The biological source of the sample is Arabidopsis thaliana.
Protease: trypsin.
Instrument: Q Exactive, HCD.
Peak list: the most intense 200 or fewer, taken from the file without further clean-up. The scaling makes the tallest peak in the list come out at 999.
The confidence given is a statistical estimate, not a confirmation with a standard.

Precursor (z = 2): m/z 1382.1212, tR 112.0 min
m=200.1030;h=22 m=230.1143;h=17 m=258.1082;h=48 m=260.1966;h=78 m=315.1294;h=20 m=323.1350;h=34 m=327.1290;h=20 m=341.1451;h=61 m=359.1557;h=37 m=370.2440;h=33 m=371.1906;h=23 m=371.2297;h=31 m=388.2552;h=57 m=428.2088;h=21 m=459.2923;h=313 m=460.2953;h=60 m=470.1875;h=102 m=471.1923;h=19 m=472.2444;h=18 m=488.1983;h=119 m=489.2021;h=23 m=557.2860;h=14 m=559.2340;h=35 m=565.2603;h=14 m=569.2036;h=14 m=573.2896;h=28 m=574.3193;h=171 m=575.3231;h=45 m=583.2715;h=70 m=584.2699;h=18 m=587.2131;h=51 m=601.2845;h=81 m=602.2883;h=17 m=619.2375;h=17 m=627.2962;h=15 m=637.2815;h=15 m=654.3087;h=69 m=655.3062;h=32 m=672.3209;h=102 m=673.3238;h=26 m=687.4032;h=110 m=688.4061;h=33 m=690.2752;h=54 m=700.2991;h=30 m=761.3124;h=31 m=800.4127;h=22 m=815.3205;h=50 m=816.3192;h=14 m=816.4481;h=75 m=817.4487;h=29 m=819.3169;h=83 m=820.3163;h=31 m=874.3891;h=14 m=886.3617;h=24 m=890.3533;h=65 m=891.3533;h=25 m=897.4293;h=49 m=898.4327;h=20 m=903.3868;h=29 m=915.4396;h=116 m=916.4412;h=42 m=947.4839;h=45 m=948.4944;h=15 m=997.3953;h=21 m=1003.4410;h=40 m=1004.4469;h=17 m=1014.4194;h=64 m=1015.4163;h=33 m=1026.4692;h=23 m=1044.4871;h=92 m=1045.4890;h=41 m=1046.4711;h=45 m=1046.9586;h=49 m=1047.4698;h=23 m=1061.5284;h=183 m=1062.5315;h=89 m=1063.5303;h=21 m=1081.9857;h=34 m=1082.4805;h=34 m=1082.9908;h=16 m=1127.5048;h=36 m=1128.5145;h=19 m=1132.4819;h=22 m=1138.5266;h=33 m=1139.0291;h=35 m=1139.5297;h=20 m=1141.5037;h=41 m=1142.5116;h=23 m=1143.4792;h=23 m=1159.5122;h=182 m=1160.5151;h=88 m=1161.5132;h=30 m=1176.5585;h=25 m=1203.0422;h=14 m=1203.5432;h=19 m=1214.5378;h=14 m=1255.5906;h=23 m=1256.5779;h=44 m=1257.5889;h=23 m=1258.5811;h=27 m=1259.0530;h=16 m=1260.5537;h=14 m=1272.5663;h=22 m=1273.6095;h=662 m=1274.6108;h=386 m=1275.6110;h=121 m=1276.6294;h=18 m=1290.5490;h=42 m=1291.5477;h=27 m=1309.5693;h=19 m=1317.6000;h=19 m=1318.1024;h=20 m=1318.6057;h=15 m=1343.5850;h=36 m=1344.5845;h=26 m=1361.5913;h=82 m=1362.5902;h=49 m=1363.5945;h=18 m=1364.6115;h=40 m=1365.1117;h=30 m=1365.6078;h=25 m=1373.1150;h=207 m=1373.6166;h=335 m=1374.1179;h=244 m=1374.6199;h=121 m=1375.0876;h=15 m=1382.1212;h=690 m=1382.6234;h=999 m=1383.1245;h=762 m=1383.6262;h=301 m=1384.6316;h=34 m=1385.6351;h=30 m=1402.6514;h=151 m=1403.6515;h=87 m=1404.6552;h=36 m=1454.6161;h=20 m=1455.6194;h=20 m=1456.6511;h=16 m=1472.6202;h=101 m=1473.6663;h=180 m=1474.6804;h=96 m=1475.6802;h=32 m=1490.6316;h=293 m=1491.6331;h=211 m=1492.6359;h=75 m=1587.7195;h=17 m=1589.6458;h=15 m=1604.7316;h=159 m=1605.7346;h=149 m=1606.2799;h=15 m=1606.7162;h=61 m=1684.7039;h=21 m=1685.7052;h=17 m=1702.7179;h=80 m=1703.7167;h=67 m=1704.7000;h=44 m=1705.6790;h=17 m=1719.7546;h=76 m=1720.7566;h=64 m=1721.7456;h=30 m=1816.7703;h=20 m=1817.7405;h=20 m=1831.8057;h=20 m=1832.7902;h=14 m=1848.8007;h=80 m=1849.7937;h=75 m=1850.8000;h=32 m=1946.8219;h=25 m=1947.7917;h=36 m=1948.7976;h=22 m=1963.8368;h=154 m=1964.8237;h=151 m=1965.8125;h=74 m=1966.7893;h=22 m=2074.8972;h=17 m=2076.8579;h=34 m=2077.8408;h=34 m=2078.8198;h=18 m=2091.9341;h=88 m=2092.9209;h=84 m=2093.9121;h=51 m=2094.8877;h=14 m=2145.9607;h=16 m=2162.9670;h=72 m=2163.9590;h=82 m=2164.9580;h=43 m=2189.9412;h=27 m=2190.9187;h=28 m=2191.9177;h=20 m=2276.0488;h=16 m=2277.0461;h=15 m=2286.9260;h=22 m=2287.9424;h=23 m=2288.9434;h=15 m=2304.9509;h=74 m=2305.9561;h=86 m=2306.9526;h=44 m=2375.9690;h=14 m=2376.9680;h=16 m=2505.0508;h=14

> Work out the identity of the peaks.
precursor++ M+1 1382.6234, precursor++ M+2 1383.1245, precursor++ 1382.1212, y11+ 1273.6095, y11+ M+1 1274.6108, precursor-H2O++ M+1 1373.6166, y4+ 459.2923, precursor++ M+3 1383.6262, b13+ 1490.6316, precursor-H2O++ M+2 1374.1179, b13+ M+1 1491.6331, precursor-H2O++ 1373.1150, y9+ 1061.5284, b10+ 1159.5122, y5+ 574.3193, y14+ 1604.7316, y17+ 1963.8368, y17+ M+1 1964.8237, y12+ 1402.6514, y14+ M+1 1605.7346, precursor-H2O++ M+3 1374.6199, y11+ M+2 1275.6110, b4+ 488.1983, b8+ 915.4396, y6+ 687.4032, b4-H2O+ 470.1875, b6+ 672.3209, b13-H2O+ 1472.6202, b9+ 1044.4871, y9+ M+1 1062.5315, b10+ M+1 1160.5151, y18+ 2091.9341, y12+ M+1 1403.6515, b20+ M+1 2305.9561, y18+ M+1 2092.9209, y19+ M+1 2163.9590, b12+ 1361.5913, b5+ 601.2845, b15+ 1702.7179, y16+ 1848.8007, y2+ 260.1966, y15+ 1719.7546, y7+ 816.4481, y16+ M+1 1849.7937, b13+ M+2 1492.6359, b20+ 2304.9509, y17+ M+2 1965.8125, y19+ 2162.9670, b5-H2O+ 583.2715, b6-H2O+ 654.3087, b15+ M+1 1703.7167, y15+ M+1 1720.7566, b3-H2O+ 341.1451, y4+ M+1 460.2953, y3+ 388.2552, y18+ M+2 2093.9121, internal PDNME 587.2131, b8-H2O+ 897.4293, b12+ M+1 1362.5902, internal QE 258.1082, y5+ M+1 575.3231, y8+ 947.4839, y18++ 1046.4711, b20+ M+2 2306.9526, y11-NH3+ 1256.5779, y19+ M+2 2164.9580, b11+ 1290.5490, b8+ M+1 916.4412, b10-H2O+ 1141.5037, b9+ M+1 1045.4890, b3+ 359.1557, b12-H2O+ 1343.5850, b17+ 1947.7917, y12+ M+2 1404.6552, y20++ M+1 1139.0291, y19++ M+1 1082.4805, y19++ 1081.9857, b18+ 2076.8579, y20++ 1138.5266, y6+ M+1 688.4061, y3-H2O+ 370.2440, y16+ M+2 1850.8000, b6-H2O+ M+1 655.3062, y3-NH3+ 371.2297, y15+ M+2 1721.7456, internal PDNMEI 700.2991, b10+ M+2 1161.5132, y7+ M+1 817.4487, a5+ 573.2896, b11+ M+1 1291.5477, b19+ 2189.9412, b12-H2O+ M+1 1344.5845, b6+ M+1 673.3238, y10+ 1176.5585, y17-NH3+ 1946.8219, b9-H2O+ 1026.4692, b20-H2O+ M+1 2287.9424, y11-NH3+ M+1 1257.5889, internal MEID 489.2021, y11-H2O+ 1255.5906, internal QEL 371.1906, b10-H2O+ M+1 1142.5116, internal AQ 200.1030, b7+ 800.4127, b20-H2O+ 2286.9260, b17+ M+1 1948.7976, y9+ M+2 1063.5303, b15-H2O+ 1684.7039, b8-H2O+ M+1 898.4327, y23++ M+1 1318.1024, y20++ M+2 1139.5297, internal DAQ 315.1294, b16+ 1816.7703, internal PDN 327.1290, y21++ M+1 1203.5432, y23++ 1317.6000, b4-H2O+ M+1 471.1923, b5-H2O+ M+1 584.2699, internal TQEL 472.2444, b12+ M+2 1363.5945, internal TQ 230.1143, b15-H2O+ M+1 1685.7052, b5+ M+1 602.2883, y14-NH3+ 1587.7195, y18-NH3+ 2074.8972, y13-NH3+ 1456.6511, y20+ 2276.0488, y19++ M+2 1082.9908, b21+ M+1 2376.9680, y20+ M+1 2277.0461, y23++ M+2 1318.6057, y8+ M+1 948.4944, b20-H2O+ M+2 2288.9434, y5-NH3+ 557.2860, y21++ 1203.0422, b21+ 2375.9690

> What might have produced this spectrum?
1) ETQELAKDEDMAEPDNMEIDAQIK, probability 0.99

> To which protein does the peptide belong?
DEK domain-containing chromatin-associated protein 3 (DEK3, Q9SUA1), residues 36 to 59 (other genes whose proteins hold it: 3).

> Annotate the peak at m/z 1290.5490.
The peak at m/z 1290.5490 is b11+: the first 11 residues (ETQELAKDEDM), charge 1+.

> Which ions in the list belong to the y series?
y2, y3, y4, y5, y6, y7, y8, y9, y10, y11, y12, y14, y15, y16, y17, y18, y19, y20, y21 and y23.